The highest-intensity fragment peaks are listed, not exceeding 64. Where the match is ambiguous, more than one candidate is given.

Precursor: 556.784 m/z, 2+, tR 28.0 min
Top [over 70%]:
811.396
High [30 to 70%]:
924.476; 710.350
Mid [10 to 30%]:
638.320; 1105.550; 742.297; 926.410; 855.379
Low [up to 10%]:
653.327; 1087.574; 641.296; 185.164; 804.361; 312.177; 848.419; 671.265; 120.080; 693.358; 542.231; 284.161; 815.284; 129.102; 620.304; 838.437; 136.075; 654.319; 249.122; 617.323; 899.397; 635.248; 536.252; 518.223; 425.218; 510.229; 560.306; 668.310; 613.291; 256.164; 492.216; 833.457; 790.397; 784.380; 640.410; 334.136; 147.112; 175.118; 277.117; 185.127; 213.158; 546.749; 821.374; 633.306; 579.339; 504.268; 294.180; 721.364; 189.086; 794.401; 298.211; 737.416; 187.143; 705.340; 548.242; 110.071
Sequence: STITGVEMFK [high, 99%]
PTMs: none; Intensity explained: 44%; Bond coverage: 7 of 9; From protein: Elongation factor Tu (PPAR00522_LOCUS2079, A0A7S0UPJ5); Neutral mass: 1111.553 Da; Stretches of unproven order: S1-T2, V6-E7
Peaks accounted for: 120.080 (imm. F); 129.102 (y1-H2O); 147.112 (y1); 189.086 (b2); 284.161 (b3-H2O); 294.180 (y2); 425.218 (y3); 536.252 (y4-H2O); 653.327 (y5); 710.350 (y6); 811.396 (y7); 924.476 (y8)

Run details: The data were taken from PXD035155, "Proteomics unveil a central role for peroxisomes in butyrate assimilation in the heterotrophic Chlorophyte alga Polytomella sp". organism=Polytomella sp. SAG 198.80. The digesting enzyme was trypsin. Instrument: Q Exactive HF.